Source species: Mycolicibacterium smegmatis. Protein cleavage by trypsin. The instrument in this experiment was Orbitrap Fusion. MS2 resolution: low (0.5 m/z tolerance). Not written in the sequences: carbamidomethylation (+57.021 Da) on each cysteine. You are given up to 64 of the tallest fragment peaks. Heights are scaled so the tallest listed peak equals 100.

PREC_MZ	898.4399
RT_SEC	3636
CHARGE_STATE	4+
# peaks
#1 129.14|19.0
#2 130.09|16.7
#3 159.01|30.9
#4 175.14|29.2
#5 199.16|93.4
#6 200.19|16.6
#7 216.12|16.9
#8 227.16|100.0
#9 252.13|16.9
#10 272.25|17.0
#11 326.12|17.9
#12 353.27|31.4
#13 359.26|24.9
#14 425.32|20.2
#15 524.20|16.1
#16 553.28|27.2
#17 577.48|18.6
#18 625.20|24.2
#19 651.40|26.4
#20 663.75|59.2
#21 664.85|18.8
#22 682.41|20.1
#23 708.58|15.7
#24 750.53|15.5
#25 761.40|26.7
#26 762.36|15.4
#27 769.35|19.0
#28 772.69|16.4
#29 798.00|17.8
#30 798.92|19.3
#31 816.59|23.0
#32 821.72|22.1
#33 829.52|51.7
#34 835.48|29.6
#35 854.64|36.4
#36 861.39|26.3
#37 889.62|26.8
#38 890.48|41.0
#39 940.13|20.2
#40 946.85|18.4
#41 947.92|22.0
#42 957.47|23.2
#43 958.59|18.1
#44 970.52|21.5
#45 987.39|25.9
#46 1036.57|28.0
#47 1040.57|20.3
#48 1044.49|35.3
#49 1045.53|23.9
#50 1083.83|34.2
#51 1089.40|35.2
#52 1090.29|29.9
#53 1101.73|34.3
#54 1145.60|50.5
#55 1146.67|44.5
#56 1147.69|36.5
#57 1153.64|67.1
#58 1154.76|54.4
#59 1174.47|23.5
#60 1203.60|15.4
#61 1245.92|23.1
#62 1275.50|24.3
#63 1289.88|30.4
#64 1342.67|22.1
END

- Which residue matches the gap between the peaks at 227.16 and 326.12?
  The gap is 98.96, which matches valine (V), residue mass 99.07.

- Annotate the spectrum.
  175.14: y1 +R | 425.32: y3 +HL | 553.28: y4 +Q | 829.52: y6 +FE | 957.47: y7 +Q | 1044.49: y8 +S | 1145.60: y9 +T | 946.85: y24+++ | 1089.40: y28+++ | 227.16: b2 +IL | 326.12: b3 +V | 1040.57: b9 | 835.48: b15++ | 1174.47: b21++ | 199.16: a2 | 682.41: y5 or b6 | 159.01: Imm-W | 958.59: y7 13C | 1045.53: y8 13C | 1146.67: y9 13C

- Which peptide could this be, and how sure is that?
  ILVNELAMRPHNSGHWTM(+15.99)DGAVTSQFEQHLR (0.95)

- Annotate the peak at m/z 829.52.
  Assignment for m/z 829.52: y6, i.e. the last 6 residues (FEQHLR), charge 1+.

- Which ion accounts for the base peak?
  m/z 227.16 = b2; the first 2 residues (IL), charge 1+.

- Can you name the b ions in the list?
  b2, b3, b9, b15 and b21.